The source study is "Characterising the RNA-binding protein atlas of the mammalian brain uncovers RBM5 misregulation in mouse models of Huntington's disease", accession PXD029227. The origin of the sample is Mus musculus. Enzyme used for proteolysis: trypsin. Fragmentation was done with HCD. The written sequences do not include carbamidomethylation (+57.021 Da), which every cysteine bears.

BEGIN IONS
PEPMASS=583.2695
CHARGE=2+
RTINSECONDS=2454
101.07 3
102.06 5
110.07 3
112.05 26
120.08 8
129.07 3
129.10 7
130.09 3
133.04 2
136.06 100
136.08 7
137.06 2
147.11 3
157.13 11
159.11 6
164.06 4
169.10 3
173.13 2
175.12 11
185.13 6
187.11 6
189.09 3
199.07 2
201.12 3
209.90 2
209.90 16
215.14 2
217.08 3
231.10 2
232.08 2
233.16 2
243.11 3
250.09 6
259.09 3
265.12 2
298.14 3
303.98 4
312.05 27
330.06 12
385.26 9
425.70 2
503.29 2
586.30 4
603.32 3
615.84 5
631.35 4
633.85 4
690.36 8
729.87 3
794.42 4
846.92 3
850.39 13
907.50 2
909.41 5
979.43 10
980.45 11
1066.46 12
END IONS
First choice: VSECSW[Dioxidation]PIR (90%)
Molecular formula: C49H76N14O17S; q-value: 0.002; Protein match: Auxilin (Dnajc6, Q80TZ3); Order not fixed by the main ion series: P7-I8
Matched peaks: 175.12 [y1] | 385.26 [y3] | 603.32 [y4] | 690.36 [y5] | 850.39 [y6] | 425.70 [y6(2+)] | 979.43 [y7] | 1066.46 [y8] | 187.11 [b2] | 586.30 [y4-17] | 169.10 [b2-18] | 298.14 [b3-18] | 159.11 [a2] | 102.06 [E immonium] | 133.04 [C(cam) immonium]